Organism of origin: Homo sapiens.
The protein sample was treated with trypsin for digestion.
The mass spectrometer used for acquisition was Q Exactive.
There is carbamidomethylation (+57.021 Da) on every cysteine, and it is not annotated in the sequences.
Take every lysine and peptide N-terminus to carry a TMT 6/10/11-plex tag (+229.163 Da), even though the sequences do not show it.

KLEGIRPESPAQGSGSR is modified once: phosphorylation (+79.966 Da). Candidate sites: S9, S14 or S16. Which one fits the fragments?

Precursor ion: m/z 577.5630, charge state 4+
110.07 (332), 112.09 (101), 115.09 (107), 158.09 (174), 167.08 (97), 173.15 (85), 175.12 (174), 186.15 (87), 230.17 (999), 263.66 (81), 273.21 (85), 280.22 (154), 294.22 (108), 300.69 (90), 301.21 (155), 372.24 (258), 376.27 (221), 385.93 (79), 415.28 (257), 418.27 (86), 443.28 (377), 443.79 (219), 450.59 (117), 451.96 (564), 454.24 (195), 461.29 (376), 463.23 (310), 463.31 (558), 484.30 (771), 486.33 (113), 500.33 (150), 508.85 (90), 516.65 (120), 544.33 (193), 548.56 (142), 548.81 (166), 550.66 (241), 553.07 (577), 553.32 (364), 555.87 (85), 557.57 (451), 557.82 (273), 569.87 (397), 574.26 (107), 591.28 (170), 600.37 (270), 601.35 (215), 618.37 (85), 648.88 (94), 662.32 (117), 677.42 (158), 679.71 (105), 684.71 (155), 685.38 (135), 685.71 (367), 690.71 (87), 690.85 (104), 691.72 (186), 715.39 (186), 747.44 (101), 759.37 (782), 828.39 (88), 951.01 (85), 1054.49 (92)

The signal assigned to y5 at 463.23, y6 at 591.28 and y8 at 759.37 is compatible with S9 and not with S14. A modification at S9 accounts for y5 at 463.23, y6 at 591.28 and y8 at 759.37, whereas one at S16 does not. Modified at S9: KLEGIRPES[+79.9663]PAQGSGSR.

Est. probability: 0.99
Ion assignments:
y1 +R 175.12
y5 463.23
y6 +Q 591.28
y7 +A 662.32
y8 +P 759.37
b1++ +K 294.22
b3++ +LE 415.28
b4++ +G 443.79
b5++ +I 500.33
b6+++ +R 385.93
b7+++ +P 418.27
b8+++ +E 461.29
y1-NH3 158.09
y6-NH3 574.26
y9-H3PO4 828.39
y11-H3PO4 1054.49
y14-H3PO4++ 690.85
b6-NH3++ 569.87
prec-H3PO4++++ 553.07
imm(R-NH3) 112.09
tag ion 230.17
prec-H3PO4++++ iso1 553.32